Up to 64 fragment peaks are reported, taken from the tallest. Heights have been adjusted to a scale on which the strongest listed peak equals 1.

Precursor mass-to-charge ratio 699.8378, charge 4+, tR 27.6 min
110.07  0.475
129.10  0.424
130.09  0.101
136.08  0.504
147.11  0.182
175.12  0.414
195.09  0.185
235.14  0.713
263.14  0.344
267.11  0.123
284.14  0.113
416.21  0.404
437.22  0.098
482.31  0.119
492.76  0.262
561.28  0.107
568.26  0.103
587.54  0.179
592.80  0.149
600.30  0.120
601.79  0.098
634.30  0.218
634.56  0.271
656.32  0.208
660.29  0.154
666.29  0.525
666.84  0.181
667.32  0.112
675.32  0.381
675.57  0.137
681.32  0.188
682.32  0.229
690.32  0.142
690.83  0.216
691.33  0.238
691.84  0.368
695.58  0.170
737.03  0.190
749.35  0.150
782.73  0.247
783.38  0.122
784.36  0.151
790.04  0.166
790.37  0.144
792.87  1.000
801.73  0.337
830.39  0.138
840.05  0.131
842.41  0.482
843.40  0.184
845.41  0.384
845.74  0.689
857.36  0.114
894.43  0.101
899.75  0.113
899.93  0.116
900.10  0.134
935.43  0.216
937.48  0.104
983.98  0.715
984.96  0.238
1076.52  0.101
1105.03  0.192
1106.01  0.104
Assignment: VYMGHGGKPWVSDFNHPHYQAGRR
Probability: 99%
Close rivals: -
PTMs: none
Chemical formula: C126H178N40O32S
Calculated monoisotopic mass: 2795.3252 Da
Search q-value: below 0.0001
Protein match: Cytosolic non-specific dipeptidase (Cndp2, Q9D1A2)
Residues: 376-399
Measured neutral mass: 2795.322 Da
Ions assigned:
  110.07 Imm-H
  130.09 y(3)^3
  136.08 Imm-Y
  175.12 y(1)
  195.09 GH internal
  235.14 a(2)
  263.14 b(2)
  284.14 PW internal
  492.76 y(8)^2
  561.28 y(9)^2
  656.32 y(16)^3
  691.84 y(11)^2
  695.58 prec-NH3^4
  737.03 y(19)^3
  749.35 y(12)^2
  782.73 y(20)^3
  784.36 y(13)-NH3^2
  792.87 y(13)^2
  801.73 y(21)^3
  830.39 b(8)
  842.41 y(14)^2
  845.41 y(22)^3
  899.75 y(23)^3
  935.43 y(15)^2
  983.98 y(16)^2
  1076.52 y(18)^2
  1105.03 y(19)^2

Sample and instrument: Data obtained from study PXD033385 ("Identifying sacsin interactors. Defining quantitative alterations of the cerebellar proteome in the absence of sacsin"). The study covers Homo sapiens and Mus musculus. The sample: strain: C57BL/6; material: cerebellum; genotype: Sacs knockout; extract: whole tissue lysate (8 M urea); method: Orbitrap Exploris 480. For digestion, trypsin was used. The method of fragmentation was HCD.